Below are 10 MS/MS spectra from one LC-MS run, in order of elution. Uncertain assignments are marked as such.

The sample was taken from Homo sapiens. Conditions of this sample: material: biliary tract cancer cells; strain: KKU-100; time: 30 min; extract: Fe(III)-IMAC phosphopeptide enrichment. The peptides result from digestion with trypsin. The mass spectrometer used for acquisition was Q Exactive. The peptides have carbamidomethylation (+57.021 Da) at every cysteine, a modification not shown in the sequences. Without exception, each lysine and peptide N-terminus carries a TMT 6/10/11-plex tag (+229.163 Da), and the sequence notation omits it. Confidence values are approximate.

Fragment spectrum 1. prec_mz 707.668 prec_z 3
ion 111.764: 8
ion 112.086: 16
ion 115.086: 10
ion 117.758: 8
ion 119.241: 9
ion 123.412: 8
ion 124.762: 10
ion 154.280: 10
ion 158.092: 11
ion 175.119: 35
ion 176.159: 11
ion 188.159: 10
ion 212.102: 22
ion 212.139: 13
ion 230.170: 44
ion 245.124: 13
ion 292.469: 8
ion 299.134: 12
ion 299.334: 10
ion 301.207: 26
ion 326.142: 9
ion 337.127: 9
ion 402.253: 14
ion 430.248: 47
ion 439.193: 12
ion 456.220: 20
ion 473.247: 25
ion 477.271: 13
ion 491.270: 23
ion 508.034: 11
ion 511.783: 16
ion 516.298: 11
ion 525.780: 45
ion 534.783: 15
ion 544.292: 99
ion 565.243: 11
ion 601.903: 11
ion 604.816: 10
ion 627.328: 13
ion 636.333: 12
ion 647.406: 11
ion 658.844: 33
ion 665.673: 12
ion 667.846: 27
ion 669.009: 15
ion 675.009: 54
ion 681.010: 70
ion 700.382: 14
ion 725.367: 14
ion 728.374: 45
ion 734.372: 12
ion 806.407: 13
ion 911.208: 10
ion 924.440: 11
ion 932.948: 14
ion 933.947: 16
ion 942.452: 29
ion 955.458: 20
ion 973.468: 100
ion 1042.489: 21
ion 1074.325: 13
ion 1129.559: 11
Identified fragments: {"175.12": "y1", "473.25": "y4", "973.47": "y9", "301.21": "b1", "430.25": "b2", "544.29": "b3", "728.37": "b5", "491.27": "b7^2", "158.09": "y1-NH3", "245.12": "y2-NH3", "456.22": "y4-NH3", "955.46": "y9-H2O", "1042.49": "y10-H3PO4", "525.78": "b8-H3PO4^2", "725.37": "b12-H3PO4^2", "402.25": "a2", "516.30": "a3", "700.38": "a5", "675.01": "precursor-H3PO4^3", "212.10": "int. NP", "299.13": "int. NPS", "112.09": "immonium R-NH3", "230.17": "cleaved tag"}
Possible identities: {"AENPSPRS[Phospho]PSSQTPNSR": "90%", "AENPSPRSPSSQT[Phospho]PNSR": "5%"}
Elemental formula: C80[13C]4H139N27[15N]O34P; Matched intensity: 57%; Bond coverage: 8 of 16; Protein match: Denticleless protein homolog (DTL, Q9NZJ0); Protein's organism: Homo sapiens

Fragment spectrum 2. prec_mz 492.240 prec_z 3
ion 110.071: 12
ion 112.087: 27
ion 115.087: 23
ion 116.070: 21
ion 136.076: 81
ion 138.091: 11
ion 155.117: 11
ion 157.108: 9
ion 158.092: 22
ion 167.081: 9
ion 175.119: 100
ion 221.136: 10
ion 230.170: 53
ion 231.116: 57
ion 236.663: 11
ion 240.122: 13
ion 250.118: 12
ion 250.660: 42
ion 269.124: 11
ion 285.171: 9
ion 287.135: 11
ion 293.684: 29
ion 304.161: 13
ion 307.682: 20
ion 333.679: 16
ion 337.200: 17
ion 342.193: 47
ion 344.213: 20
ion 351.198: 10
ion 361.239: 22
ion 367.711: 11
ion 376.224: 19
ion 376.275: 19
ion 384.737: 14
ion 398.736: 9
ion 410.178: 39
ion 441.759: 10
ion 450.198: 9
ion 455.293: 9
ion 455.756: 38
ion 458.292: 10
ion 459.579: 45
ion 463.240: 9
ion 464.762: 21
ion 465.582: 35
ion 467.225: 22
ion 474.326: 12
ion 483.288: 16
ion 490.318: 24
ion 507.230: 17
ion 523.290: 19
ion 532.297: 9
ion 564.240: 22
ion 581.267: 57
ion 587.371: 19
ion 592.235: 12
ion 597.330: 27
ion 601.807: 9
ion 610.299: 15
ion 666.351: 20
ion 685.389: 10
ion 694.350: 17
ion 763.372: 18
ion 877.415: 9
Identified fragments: {"175.12": "y1", "304.16": "y2", "467.23": "y3", "581.27": "y4", "694.35": "y5", "344.21": "b1", "250.66": "b2^2", "307.68": "b3^2", "157.11": "y1-H2O", "158.09": "y1-NH3", "287.14": "y2-NH3", "450.20": "y3-NH3", "564.24": "y4-NH3", "763.37": "y6-H3PO4", "483.29": "b2-NH3", "597.33": "b3-NH3", "342.19": "b4-H3PO4^2", "877.42": "b5-NH3", "398.74": "b5-H3PO4^2", "455.76": "b6-H3PO4^2", "601.81": "b8-H3PO4^2", "459.58": "precursor-H3PO4^3", "112.09": "immonium R-NH3", "136.08": "immonium Y", "230.17": "cleaved tag"}
Possible identities: {"NRNS[Phospho]INYER": "99%"}
Elemental formula: C55[13C]4H97N19[15N]O22P; Matched intensity: 53%; Bond coverage: 8 of 8; Protein match: Bone morphogenetic protein receptor type-2 (BMPR2, Q13873); Protein's organism: Homo sapiens

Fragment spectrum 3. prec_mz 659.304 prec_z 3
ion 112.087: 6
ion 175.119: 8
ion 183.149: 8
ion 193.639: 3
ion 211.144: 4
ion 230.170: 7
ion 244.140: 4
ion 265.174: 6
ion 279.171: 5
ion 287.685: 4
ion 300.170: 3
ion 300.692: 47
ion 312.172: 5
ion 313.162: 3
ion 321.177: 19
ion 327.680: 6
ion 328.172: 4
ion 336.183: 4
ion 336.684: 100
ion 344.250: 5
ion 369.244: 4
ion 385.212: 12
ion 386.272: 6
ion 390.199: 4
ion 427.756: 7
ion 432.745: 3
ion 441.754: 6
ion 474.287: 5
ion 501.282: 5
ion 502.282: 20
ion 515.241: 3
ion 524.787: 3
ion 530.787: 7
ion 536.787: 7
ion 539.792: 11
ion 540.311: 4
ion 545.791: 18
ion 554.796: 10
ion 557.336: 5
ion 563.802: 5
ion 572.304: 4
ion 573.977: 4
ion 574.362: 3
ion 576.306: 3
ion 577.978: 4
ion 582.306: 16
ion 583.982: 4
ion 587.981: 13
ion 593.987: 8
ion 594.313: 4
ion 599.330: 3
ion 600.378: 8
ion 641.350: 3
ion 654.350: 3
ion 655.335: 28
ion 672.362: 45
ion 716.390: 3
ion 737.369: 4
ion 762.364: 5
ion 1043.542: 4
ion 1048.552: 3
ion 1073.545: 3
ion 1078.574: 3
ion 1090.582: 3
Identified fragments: {"175.12": "y1", "386.27": "b1", "193.64": "b1^2", "557.34": "b3", "279.17": "b3^2", "672.36": "b4", "336.68": "b4^2", "385.21": "b5^2", "441.75": "b6^2", "244.14": "y2-H3PO4", "641.35": "y6-H3PO4", "321.18": "y6-H3PO4^2", "540.31": "b3-NH3", "654.35": "b4-H2O", "655.34": "b4-NH3", "327.68": "b4-H2O^2", "328.17": "b4-NH3^2", "432.75": "b6-H2O^2", "183.15": "int. PL-CO", "211.14": "int. PL", "112.09": "immonium R-NH3", "230.17": "cleaved tag"}
Possible identities: {"RGNDPLTSS[Phospho]PGRSS[Phospho]R": "55%", "RGNDPLTSS[Phospho]PGRS[Phospho]SR": "20%", "RGNDPLT[Phospho]SSPGRSS[Phospho]R": "5%", "RGNDPLTS[Phospho]SPGRSS[Phospho]R": "5%"}
Protein match: DNA replication licensing factor MCM2 (MCM2, P49736); Protein's organism: Homo sapiens

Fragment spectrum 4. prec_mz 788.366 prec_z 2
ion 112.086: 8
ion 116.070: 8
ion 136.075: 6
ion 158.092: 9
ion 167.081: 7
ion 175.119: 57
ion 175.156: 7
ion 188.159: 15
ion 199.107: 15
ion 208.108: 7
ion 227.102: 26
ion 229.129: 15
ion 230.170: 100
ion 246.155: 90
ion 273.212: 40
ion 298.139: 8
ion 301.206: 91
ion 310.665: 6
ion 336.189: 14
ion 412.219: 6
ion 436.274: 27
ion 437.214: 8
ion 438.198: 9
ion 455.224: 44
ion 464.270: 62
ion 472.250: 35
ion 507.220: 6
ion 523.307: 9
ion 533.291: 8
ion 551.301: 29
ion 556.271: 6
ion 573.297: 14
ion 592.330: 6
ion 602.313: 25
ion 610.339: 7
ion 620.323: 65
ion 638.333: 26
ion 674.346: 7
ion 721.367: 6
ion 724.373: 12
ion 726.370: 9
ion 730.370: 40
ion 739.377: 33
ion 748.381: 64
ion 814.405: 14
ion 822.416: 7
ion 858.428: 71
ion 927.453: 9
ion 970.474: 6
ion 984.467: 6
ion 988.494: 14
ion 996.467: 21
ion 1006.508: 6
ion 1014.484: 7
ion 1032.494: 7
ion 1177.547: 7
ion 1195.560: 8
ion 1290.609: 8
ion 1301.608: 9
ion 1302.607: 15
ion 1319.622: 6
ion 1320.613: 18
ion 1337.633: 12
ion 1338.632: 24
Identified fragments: {"175.12": "y1", "246.16": "y2", "472.25": "y4", "573.30": "y5", "674.35": "y6", "858.43": "y8", "301.21": "b1", "464.27": "b2", "551.30": "b3", "158.09": "y1-NH3", "229.13": "y2-NH3", "455.22": "y4-NH3", "556.27": "y5-NH3", "927.45": "y9-H3PO4", "1014.48": "y10-H3PO4", "1177.55": "y11-H3PO4", "533.29": "b3-H2O", "620.32": "b4-H3PO4", "1006.51": "b8-H3PO4", "273.21": "a1", "436.27": "a2", "523.31": "a3", "739.38": "precursor-H3PO4^2", "199.11": "int. TP", "227.10": "int. PE", "298.14": "int. PEA", "112.09": "immonium R-NH3", "136.08": "immonium Y", "230.17": "cleaved tag"}
Possible identities: {"AYSS[Phospho]PSTTPEAR": "90%"}
Elemental formula: C61[13C]4H104N16[15N]O26P; Matched intensity: 66%; Bond coverage: 9 of 11; Protein match: Protein Smaug homolog 1 (SAMD4A, Q9UPU9); Protein's organism: Homo sapiens

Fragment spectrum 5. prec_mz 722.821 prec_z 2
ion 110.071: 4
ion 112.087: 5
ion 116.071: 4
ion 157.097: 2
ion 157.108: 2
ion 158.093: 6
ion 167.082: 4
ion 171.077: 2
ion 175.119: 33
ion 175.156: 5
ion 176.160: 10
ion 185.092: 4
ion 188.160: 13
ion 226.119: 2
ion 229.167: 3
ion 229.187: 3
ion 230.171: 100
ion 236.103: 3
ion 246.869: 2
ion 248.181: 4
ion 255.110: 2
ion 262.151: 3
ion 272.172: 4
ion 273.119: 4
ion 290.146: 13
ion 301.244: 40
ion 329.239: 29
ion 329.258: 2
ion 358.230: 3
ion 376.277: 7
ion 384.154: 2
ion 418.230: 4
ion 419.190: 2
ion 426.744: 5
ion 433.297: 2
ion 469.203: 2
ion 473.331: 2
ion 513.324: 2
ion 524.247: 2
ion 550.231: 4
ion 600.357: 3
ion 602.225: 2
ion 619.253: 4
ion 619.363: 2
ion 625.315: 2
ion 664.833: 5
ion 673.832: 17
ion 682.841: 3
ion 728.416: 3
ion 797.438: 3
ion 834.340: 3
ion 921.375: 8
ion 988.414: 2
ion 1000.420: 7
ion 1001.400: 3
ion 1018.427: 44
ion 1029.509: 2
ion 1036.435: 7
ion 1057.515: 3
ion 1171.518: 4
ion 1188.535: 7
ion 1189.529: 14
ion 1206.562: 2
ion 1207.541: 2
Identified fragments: {"175.12": "y1", "290.15": "y2", "419.19": "y3", "550.23": "y4", "329.24": "b1", "513.32": "b3", "600.36": "b4", "728.42": "b5", "157.11": "y1-H2O", "158.09": "y1-NH3", "273.12": "y2-NH3", "619.25": "y5-H3PO4", "834.34": "y7-H3PO4", "921.38": "y8-H3PO4", "1018.43": "y9-H3PO4", "797.44": "b6-H3PO4", "1057.52": "b8-H3PO4", "301.24": "a1", "673.83": "precursor-H3PO4^2", "157.10": "int. PS-CO", "167.08": "int. PS-H2O", "185.09": "int. PS", "112.09": "immonium R-NH3", "230.17": "cleaved tag"}
Possible identities: {"VPSSQS[Phospho]MEDR": "99%"}
Elemental formula: C52[13C]4H95N15[15N]O24PS; Matched intensity: 68%; Bond coverage: 8 of 9; Protein match: Tight junction protein ZO-3 (TJP3, O95049); Protein's organism: Homo sapiens

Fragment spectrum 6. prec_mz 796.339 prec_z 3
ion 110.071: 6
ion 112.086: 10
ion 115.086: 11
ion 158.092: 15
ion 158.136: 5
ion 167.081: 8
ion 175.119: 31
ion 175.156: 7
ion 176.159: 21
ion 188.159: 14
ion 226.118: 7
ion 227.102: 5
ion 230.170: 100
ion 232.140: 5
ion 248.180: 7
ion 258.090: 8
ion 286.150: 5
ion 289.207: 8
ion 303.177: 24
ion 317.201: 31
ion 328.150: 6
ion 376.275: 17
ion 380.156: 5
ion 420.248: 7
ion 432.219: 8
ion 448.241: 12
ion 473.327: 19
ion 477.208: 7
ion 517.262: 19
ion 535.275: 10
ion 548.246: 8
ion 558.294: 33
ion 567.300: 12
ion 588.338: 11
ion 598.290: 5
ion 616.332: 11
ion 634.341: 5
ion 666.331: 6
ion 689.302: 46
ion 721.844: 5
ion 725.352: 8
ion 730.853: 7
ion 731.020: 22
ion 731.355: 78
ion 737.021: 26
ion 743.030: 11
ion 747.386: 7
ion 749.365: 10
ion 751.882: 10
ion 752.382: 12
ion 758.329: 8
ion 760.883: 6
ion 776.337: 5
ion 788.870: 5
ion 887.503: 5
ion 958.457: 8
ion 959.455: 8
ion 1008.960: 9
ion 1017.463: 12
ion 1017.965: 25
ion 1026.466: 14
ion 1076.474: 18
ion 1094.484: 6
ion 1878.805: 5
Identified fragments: {"175.12": "y1", "232.14": "y2", "303.18": "y3", "432.22": "y4", "689.30": "y6", "317.20": "b1", "448.24": "b2", "535.28": "b3", "634.34": "b4", "749.37": "b5", "158.09": "y1-NH3", "286.15": "y3-NH3", "758.33": "y7-H3PO4", "558.29": "y8-H3PO4^2", "517.26": "b3-H2O", "616.33": "b4-H2O", "731.36": "b5-H2O", "1076.47": "b8-H3PO4", "289.21": "a1", "420.25": "a2", "258.09": "int. PC", "112.09": "immonium R-NH3", "230.17": "cleaved tag"}
Possible identities: {"SMSVDET[Phospho]DKS[Phospho]PCEAGR": "60%", "SMS[Phospho]VDETDKS[Phospho]PCEAGR": "40%"}
Protein match: Cordon-bleu protein-like 1 (COBLL1, Q53SF7); Protein's organism: Homo sapiens

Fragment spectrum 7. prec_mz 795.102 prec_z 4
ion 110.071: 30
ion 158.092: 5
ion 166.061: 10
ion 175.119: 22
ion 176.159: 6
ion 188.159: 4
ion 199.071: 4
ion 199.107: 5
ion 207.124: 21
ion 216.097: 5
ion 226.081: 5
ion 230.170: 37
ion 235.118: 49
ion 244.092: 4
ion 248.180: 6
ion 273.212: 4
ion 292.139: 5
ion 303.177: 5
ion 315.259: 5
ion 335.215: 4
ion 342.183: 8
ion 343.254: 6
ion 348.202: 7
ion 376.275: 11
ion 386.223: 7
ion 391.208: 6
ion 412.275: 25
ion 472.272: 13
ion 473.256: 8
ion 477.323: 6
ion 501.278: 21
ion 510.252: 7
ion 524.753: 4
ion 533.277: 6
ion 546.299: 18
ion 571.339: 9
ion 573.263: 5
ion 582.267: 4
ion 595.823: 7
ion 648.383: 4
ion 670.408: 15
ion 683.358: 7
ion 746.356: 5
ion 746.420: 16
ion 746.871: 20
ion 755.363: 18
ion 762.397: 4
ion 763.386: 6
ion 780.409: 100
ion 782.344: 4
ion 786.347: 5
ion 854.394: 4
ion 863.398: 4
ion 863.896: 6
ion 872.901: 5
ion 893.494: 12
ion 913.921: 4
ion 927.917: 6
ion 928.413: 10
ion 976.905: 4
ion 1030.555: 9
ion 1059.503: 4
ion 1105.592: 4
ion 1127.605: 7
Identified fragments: {"175.12": "y1", "303.18": "y2", "546.30": "y5", "683.36": "y6", "342.18": "y6^2", "780.41": "y7", "893.49": "y8", "1030.56": "y9", "1127.61": "y10", "343.25": "b1", "510.25": "b2", "158.09": "y1-NH3", "762.40": "y7-H2O", "763.39": "y7-NH3", "412.28": "b2-H3PO4", "524.75": "b7-H3PO4^2", "582.27": "b8-H3PO4^2", "976.91": "b15-H3PO4^2", "315.26": "a1", "207.12": "int. PH-CO", "216.10": "int. SQ", "226.08": "int. NE-H2O", "235.12": "int. PH", "244.09": "int. NE", "292.14": "int. PHG", "348.20": "int. PHL", "391.21": "int. PHGV", "110.07": "immonium H", "230.17": "cleaved tag"}
Possible identities: {"LS[Phospho]PERSS[Phospho]DSESNENEPHLPHGVSQR": "60%", "LS[Phospho]PERS[Phospho]SDSESNENEPHLPHGVSQR": "35%"}
Protein match: Zinc phosphodiesterase ELAC protein 2 (ELAC2, Q9BQ52); Protein's organism: Homo sapiens

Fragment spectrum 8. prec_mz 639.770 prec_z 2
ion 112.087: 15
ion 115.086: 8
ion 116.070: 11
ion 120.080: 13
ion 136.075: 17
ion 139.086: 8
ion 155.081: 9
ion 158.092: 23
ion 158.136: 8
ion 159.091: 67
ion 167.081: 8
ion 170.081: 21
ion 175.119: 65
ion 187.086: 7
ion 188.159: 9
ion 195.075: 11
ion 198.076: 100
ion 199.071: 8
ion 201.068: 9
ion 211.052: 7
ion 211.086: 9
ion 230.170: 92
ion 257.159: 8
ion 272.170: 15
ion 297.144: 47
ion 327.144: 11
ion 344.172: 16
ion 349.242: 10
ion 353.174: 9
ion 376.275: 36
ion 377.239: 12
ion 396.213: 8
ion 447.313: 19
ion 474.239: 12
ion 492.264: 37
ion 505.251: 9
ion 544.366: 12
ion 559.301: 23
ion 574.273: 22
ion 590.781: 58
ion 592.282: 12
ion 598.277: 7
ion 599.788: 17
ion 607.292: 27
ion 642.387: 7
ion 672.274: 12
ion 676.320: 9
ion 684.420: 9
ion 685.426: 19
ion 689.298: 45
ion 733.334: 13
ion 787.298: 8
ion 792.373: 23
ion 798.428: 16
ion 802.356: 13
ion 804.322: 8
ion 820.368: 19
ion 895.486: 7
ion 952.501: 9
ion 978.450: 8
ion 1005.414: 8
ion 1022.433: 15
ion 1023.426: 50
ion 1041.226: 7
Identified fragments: {"175.12": "y1", "505.25": "y4", "377.24": "b1", "492.26": "b2", "607.29": "b3", "158.09": "y1-NH3", "344.17": "y2-NH3", "574.27": "y5-H3PO4", "689.30": "y6-H3PO4", "804.32": "y7-H3PO4", "676.32": "b4-H3PO4", "733.33": "b5-H3PO4", "820.37": "b6-H3PO4", "349.24": "a1", "590.78": "precursor-H3PO4^2", "112.09": "immonium R-NH3", "120.08": "immonium F", "159.09": "immonium W", "230.17": "cleaved tag"}
Possible identities: {"FDDS[Phospho]GSWR": "98%"}
Elemental formula: C50[13C]4H77N13[15N]O20P; Matched intensity: 44%; Bond coverage: 5 of 7; Protein match: Dystonin (DST, Q03001); Protein's organism: Homo sapiens

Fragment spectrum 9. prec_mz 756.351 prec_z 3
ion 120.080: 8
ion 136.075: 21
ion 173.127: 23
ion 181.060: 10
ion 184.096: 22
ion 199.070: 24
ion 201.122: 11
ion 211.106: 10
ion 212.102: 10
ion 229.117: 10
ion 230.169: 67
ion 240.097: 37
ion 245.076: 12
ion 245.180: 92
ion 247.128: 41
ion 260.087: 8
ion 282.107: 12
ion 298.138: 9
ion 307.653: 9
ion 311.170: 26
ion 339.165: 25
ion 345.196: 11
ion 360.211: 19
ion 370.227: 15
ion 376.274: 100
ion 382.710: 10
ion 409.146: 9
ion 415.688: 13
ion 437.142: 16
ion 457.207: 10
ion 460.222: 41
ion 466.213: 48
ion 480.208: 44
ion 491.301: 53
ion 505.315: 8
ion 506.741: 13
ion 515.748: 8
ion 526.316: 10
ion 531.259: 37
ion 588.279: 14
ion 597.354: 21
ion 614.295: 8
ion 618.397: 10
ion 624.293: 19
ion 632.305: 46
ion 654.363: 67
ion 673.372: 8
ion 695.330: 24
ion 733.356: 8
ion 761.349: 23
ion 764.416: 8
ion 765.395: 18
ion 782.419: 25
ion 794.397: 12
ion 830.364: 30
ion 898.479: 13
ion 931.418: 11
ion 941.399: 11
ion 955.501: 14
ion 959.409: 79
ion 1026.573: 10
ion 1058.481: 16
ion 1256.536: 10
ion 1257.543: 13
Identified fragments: {"376.27": "y1", "491.30": "y2", "654.36": "y3", "782.42": "y4", "345.20": "b1", "460.22": "b2", "531.26": "b3", "632.31": "b4", "761.35": "b5", "764.42": "y4-H2O", "765.40": "y4-NH3", "382.71": "y4-H2O^2", "614.30": "b4-H2O", "830.36": "b6-H3PO4", "959.41": "b7-H3PO4", "1058.48": "b8-H3PO4", "733.36": "a5", "173.13": "int. SL-CO", "201.12": "int. SL", "211.11": "int. EV-H2O", "229.12": "int. EV", "136.08": "immonium Y", "230.17": "cleaved tag"}
Possible identities: {"DDATES[Phospho]EVESLQYDK": "99%"}
Elemental formula: C87[13C]8H150N19[15N]2O40P; Matched intensity: 49%; Bond coverage: 9 of 14; Protein match: Centrosomal protein of 120 kDa (CEP120, Q8N960); Protein's organism: Homo sapiens

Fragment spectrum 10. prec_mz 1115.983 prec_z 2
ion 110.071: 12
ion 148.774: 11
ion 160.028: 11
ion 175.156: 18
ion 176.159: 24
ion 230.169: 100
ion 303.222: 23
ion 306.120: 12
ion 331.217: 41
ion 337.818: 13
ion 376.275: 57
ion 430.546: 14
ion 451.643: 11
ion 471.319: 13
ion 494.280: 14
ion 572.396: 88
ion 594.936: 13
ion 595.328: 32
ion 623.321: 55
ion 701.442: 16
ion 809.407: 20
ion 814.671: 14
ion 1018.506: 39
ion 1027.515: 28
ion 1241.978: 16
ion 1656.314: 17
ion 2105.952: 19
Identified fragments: {"376.28": "y1", "572.40": "y3", "701.44": "y4", "331.22": "b1", "494.28": "b2", "623.32": "b3", "809.41": "b4", "303.22": "a1", "595.33": "a3", "230.17": "cleaved tag"}
Possible identities: {"TYEWS[Phospho]S[Phospho]EEEEPVK": "99%"}
Elemental formula: C87[13C]8H143N17[15N]2O38P2; Matched intensity: 61%; Bond coverage: 7 of 12; Protein match: Atlastin-1 (ATL1, Q8WXF7); Protein's organism: Homo sapiens